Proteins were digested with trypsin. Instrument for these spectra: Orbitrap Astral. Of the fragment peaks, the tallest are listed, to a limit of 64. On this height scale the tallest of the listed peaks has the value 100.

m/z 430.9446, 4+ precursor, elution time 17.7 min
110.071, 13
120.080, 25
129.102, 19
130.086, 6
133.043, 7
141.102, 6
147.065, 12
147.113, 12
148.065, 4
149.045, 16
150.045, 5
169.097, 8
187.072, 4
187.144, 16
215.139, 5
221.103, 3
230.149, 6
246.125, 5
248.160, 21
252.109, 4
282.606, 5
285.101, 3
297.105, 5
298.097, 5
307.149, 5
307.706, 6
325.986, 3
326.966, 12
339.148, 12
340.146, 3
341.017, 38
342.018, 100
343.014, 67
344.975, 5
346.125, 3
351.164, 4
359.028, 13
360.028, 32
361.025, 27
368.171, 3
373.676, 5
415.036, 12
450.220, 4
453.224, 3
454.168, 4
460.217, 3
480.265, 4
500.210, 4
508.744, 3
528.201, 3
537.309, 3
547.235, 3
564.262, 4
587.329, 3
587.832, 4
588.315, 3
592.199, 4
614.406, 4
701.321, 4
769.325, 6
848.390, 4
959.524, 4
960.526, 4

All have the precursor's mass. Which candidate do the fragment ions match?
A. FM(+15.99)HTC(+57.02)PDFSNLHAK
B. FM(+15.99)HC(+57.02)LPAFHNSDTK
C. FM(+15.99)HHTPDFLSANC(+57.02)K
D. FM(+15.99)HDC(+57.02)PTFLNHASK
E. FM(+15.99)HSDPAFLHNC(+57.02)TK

B fits best. In terms of matched b and y ions, the counts are 1 for A, 11 for B, 2 for C, 1 for D and 3 for E.

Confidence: 0.99
Fragment matches: 120.080: imm F, 248.160: y(2), 129.102: y(1)-18, 110.071: imm H, 147.113: y(1), 133.043: imm C(cam), 130.086: y(1)-17, 230.149: y(2)-18, 307.149: y(8)^3+, 701.321: y(6), 351.164: y(6)^2+, 592.199: b(4), 564.262: y(5), 848.390: y(7), 450.220: y(4), 460.217: y(8)^2+, 368.171: b(3)-64, 528.201: b(4)-64, 547.235: y(5)-17, 508.744: y(9)^2+